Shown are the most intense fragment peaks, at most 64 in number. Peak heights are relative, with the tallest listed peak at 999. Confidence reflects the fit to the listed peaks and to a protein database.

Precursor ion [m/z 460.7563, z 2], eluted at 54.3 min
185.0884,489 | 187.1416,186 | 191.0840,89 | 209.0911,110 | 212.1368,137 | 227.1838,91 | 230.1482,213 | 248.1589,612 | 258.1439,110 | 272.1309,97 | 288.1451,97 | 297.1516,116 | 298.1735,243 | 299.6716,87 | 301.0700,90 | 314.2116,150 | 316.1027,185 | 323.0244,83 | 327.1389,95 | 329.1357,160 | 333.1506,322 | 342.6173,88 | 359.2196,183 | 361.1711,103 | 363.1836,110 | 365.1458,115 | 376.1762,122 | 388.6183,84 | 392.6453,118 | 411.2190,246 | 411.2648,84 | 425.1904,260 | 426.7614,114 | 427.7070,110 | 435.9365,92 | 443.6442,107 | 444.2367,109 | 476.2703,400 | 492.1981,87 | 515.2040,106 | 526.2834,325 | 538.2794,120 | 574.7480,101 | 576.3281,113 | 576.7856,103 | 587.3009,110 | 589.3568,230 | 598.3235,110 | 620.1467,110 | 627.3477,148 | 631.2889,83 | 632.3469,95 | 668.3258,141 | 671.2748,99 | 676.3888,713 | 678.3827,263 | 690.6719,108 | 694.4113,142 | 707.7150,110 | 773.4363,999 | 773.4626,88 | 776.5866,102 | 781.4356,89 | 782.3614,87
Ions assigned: 248.1589 y2, 363.1836 y3, 476.2703 y4, 589.3568 y5, 676.3888 y6, 773.4363 y7, 230.1482 y2-H2O, 298.1735 internal PSL, 526.2834 internal PSLLD
ID: FPSLLDTK
Confidence in the match: 0.99
PTMs: none | Molecular formula: C43H69N9O13 | Calculated monoisotopic mass: 919.5015 Da | Error: -3.7 ppm | Bonds covered: 6 of 7 | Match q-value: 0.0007 | Organism: Rattus norvegicus | Observed mass: 919.498 Da | Specificity: one end was not made by the enzyme

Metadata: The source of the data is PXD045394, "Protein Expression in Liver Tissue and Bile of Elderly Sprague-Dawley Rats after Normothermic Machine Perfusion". In terms of species, the sample is from Rattus norvegicus. The digestion used trypsin. Measured on impact II.